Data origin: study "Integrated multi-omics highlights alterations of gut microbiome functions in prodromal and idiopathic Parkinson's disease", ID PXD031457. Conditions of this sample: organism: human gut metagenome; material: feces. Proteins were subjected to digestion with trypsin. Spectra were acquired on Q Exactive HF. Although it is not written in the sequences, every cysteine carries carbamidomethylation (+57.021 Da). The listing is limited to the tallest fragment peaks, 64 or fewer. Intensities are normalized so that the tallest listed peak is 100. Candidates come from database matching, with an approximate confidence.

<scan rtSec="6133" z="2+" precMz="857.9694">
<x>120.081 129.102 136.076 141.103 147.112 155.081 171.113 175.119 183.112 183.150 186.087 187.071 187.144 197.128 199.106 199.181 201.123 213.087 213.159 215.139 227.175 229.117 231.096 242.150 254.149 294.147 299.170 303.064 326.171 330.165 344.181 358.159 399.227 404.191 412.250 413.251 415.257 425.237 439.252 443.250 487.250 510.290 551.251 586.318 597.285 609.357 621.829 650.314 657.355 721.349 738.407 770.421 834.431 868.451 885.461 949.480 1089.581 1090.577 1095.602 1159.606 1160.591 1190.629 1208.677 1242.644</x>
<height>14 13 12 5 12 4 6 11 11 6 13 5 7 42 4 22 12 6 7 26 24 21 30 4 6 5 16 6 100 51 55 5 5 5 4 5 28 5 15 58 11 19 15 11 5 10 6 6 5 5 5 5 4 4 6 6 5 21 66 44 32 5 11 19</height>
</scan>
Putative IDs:
#1 ITEVIPLDLAVEQM(ox)K | 0.99
Mass error: +1.1 ppm; Backbone bonds with an ion: 11 of 14; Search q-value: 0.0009; Neutral mass: 1713.924 Da; Stretches of unproven order: I1-T2, P6-L7, E12-Q13
What each peak is: 129.102: y1-H2O | 147.112: y1 | 187.144: a2 | 197.128: b2-H2O | 215.139: b2 | 294.147: y2 | 326.171: b3-H2O | 330.165: int. TEV | 344.181: b3 | 399.227: int. DLAV | 404.191: y3-H2O | 415.257: a4 | 425.237: b4-H2O | 439.252: int. EVIP | 443.250: b4 | 487.250: y4-CH4SO | 510.290: int. PLDLA | 551.251: y4 | 586.318: y5-CH4SO | 609.357: int. PLDLAV | 650.314: y5 | 657.355: y6-CH4SO | 721.349: y6 | 834.431: y7 | 885.461: y8-CH4SO | 949.480: y8 | 1095.602: y10-CH4SO | 1159.606: y10 | 1160.591: y10 M+1 | 1208.677: y11-CH4SO